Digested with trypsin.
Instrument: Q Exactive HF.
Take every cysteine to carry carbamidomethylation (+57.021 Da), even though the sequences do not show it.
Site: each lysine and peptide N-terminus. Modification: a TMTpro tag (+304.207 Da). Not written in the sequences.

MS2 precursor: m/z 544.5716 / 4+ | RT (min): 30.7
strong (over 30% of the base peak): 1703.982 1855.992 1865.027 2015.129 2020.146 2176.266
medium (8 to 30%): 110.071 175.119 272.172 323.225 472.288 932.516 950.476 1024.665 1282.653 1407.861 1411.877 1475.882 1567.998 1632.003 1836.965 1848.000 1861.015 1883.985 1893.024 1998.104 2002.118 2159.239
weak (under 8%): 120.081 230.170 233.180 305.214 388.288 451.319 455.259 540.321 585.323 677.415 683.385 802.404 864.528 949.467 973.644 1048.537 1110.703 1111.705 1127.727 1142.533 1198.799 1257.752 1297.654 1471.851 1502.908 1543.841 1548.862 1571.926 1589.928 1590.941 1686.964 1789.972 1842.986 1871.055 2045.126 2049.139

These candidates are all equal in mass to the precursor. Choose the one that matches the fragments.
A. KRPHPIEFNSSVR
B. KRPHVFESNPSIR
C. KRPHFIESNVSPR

Answer: B

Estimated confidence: confident, 99%
Explained peaks: {"1703.982": "b9", "110.071": "immonium H", "175.119": "y1", "472.288": "y4", "1282.653": "y11", "305.214": "intact tag", "1502.908": "b7", "802.404": "y7", "1048.537": "y9", "1111.705": "b4-NH3 M+1", "1110.703": "b4-NH3", "949.467": "y8", "1590.941": "b8 M+1", "973.644": "b3-NH3", "1871.055": "b11-NH3", "1127.727": "b4", "120.081": "immonium F", "1686.964": "b9-NH3", "455.259": "y4-NH3", "1571.926": "b8-H2O", "1589.928": "b8"}